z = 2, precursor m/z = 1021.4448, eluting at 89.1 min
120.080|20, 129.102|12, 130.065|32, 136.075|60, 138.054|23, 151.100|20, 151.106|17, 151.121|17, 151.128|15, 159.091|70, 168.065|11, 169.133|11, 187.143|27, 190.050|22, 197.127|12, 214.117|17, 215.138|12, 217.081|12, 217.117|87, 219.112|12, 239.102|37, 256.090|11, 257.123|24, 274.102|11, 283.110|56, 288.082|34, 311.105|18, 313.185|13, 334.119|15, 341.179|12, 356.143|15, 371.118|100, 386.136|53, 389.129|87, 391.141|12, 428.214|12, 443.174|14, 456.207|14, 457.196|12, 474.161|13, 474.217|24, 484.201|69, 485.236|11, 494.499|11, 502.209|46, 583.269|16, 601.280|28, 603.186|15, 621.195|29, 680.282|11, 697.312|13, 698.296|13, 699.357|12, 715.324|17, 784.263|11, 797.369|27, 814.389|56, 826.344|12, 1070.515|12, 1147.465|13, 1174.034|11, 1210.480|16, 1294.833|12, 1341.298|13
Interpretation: DGDTIVNVQQIDDGWM(+15.99)YG
Confidence: 0.99
Competing matches: -
Formula: C87H128N22O33S
Monoisotopic mass: 2040.8735 Da
From protein: LIM and SH3 domain protein 1 (LASP1, Q14847)
Protein's organism: Homo sapiens
Observed mass: 2040.875 Da
Peak labels: 136.075 -> imm Y, 159.091 -> imm W, 187.143 -> internal TI-CO, 197.127 -> internal TI-H2O, 214.117 -> internal VN, 215.138 -> internal TI, 217.081 -> internal DT, 239.102 -> y2, 256.090 -> internal GDT-H2O, 257.123 -> internal QQ, 274.102 -> internal GDT, 283.110 -> internal M(+15.99)Y-CO, 288.082 -> b3, 311.105 -> internal M(+15.99)Y, 313.185 -> internal VNV, 334.119 -> internal WM(+15.99), 371.118 -> b4-H2O, 386.136 -> y3, 389.129 -> b4, 391.141 -> internal GWM(+15.99), 474.161 -> internal DDGW, 474.217 -> a5, 484.201 -> b5-H2O, 485.236 -> internal QQID, 502.209 -> b5, 583.269 -> b6-H2O, 601.280 -> b6, 697.312 -> b7-H2O, 698.296 -> b7-NH3, 715.324 -> b7, 797.369 -> b8-NH3, 814.389 -> b8, 1070.515 -> b10, 1210.480 -> y10-H2O

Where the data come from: In terms of species, the sample is from Homo sapiens. The peptides under study were measured in the absence of a protease digestion step. The fragmentation method was HCD, and the measurements were made on LTQ Orbitrap.